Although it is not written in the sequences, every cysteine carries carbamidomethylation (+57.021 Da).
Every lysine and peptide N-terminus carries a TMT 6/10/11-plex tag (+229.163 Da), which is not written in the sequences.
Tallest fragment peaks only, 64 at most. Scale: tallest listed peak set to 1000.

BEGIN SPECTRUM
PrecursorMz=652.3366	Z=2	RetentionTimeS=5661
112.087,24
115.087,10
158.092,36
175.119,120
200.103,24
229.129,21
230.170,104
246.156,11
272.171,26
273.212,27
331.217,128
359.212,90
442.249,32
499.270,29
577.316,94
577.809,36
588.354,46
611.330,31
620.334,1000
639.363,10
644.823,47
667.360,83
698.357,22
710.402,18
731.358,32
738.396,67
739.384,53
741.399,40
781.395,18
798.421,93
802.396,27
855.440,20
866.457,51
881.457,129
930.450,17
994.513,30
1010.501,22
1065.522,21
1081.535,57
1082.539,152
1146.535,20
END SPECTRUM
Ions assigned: 175.119 (y1), 246.156 (y2), 741.399 (y7), 798.421 (y8), 359.212 (b1), 731.358 (b5), 802.396 (b6), 930.450 (b7), 158.092 (y1-17), 229.129 (y2-17), 781.395 (y8-17), 881.457 (y9-64), 442.249 (b2-64), 499.270 (b3-64), 667.360 (b5-64), 738.396 (b6-64), 866.457 (b7-64), 994.513 (b8-64), 331.217 (a1), 620.334 (precursor-64^2), 112.087 (imm R-17), 230.170 (tag ion)
Suggested sequence: EM(ox)GPAAQQAR
Conf.: firm, 99%
Could also be: none in contention
Mods: oxidation on M2
Theoretical neutral mass: 1302.6553 Da
Precursor mass error: +2.5 ppm
Bonds covered: 8 of 9
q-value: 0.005
Source protein: Cilia- and flagella-associated protein 74 (CFAP74, D4P3R7)
Location: 423-432
Protein's organism: Chlamydomonas reinhardtii
Measured neutral mass: 1302.659 Da
Residues the ladder does not order: P4-A5

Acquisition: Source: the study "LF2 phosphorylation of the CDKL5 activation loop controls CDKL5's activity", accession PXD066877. The sample comes from Chlamydomonas reinhardtii. Flagella proteins separated by SDS-PAGE, in-gel trypsin digestion, TMT 6-plex labelling, high-pH reversed-phase fractionation (8 fractions) or Fe-NTA phosphopeptide enrichment; nanoLC C18 on Q Exactive Plus or Orbitrap Fusion. Recorded for this sample: method: TMT 6-plex, Q Exactive Plus. Digestion of the proteins employed trypsin. Peptides were fragmented with HCD.